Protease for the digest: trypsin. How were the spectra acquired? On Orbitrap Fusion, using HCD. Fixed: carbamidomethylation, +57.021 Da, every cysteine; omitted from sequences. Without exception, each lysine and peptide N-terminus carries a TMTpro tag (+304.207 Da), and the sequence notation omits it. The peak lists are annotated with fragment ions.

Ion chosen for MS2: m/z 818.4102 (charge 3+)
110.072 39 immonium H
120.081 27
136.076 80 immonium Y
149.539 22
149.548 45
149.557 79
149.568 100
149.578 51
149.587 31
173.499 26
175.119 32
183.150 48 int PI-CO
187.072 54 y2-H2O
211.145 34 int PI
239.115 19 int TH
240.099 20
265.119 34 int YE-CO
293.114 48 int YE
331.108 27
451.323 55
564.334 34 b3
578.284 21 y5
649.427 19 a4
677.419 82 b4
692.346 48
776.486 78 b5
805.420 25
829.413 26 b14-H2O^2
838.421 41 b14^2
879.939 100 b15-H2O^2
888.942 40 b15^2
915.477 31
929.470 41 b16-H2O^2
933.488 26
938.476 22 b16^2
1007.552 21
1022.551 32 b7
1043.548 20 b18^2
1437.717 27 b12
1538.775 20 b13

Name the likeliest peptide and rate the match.
TTGIVMDSGDGVTHTVPIYEG
Match probability: 99%

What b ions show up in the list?
b3, b4, b5, b7, b12, b13, b14, b15, b16 and b18.

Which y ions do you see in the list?
y5.

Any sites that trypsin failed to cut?
Count: 0.